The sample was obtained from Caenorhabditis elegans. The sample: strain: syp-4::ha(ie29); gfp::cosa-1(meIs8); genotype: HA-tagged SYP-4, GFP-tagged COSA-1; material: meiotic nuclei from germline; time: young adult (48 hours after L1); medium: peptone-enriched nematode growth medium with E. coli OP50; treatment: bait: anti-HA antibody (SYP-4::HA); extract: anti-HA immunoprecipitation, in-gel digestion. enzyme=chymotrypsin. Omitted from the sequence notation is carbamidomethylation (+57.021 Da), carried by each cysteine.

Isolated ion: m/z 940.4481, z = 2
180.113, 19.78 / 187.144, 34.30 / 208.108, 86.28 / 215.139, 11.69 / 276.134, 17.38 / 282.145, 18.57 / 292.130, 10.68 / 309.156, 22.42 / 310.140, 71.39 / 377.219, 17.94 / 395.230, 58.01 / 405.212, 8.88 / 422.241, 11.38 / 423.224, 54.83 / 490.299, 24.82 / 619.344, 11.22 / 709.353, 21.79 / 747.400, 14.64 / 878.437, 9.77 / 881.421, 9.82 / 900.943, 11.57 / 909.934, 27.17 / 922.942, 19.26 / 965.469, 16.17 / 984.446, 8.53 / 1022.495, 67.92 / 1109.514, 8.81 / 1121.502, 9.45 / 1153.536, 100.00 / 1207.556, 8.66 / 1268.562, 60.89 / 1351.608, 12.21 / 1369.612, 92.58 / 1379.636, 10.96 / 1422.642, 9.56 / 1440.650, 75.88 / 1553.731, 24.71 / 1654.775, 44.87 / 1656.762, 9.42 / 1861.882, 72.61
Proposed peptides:
  QPTLATDMGSMQERITT (0.99)
PTMs: none
Molecular formula: C76H130N22O29S2
Calculated monoisotopic mass: 1878.8815 Da
Explained intensity: 72%
Bond coverage: 12 of 16
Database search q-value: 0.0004
Protein: ATP synthase subunit beta, mitochondrial (atp-2, P46561)
Organism: Caenorhabditis elegans
Precursor neutral mass: 1878.882 Da
Peak identities: y4 = 490.299; y5 +E = 619.344; y6 +Q = 747.400; y7 +M = 878.437; y8 +S = 965.469; y9 +G = 1022.495; y10 +M = 1153.536; y11 +D = 1268.562; y12 +T = 1369.612; y13 +A = 1440.650; y14 +L = 1553.731; y15 +T = 1654.775; y12-H2O = 1351.608; y13-H2O = 1422.642; b2-H2O = 208.108; b3-H2O = 309.156; b3-NH3 = 310.140; b4-H2O = 422.241; b4-NH3 = 423.224; b7-H2O = 709.353; b10-H2O = 984.446; internal TL-CO = 187.144; internal TL = 215.139